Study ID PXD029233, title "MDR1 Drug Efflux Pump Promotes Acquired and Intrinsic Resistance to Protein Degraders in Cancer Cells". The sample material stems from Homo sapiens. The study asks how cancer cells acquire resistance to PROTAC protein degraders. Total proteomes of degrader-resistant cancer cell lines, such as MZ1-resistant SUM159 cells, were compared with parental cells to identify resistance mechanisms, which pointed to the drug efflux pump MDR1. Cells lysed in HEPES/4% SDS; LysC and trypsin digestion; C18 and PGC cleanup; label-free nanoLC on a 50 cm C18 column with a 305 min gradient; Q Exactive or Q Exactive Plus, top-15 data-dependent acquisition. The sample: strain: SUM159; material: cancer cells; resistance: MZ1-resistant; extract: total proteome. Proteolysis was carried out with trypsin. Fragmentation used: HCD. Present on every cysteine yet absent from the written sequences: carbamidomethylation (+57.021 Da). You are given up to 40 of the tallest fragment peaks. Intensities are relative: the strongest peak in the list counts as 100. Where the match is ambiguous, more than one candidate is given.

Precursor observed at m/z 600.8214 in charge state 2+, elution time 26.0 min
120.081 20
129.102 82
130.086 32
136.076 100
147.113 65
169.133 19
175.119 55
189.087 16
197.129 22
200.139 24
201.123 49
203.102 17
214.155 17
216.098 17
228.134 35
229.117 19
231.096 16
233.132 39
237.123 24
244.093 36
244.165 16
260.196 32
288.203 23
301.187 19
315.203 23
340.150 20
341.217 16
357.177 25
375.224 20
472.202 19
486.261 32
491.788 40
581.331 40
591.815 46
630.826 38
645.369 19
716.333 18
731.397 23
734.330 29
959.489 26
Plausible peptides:
#1 QLDAQQTQLR: 99%
Modifications: none | Elemental formula: C49H85N17O18 | Precursor mass error: +2.0 ppm | Intensity explained: 19% | Backbone bonds with an ion: 5 of 9 | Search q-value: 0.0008 | Neutral mass: 1199.628 Da | Residues the ladder does not order: Q1-L2, A4-Q5, Q6-Q8
Ion assignments: 175.119 y1; 214.155 a2; 288.203 y2; 340.150 b3-17; 357.177 b3; 591.815 p-18^2; 645.369 y5; 959.489 y8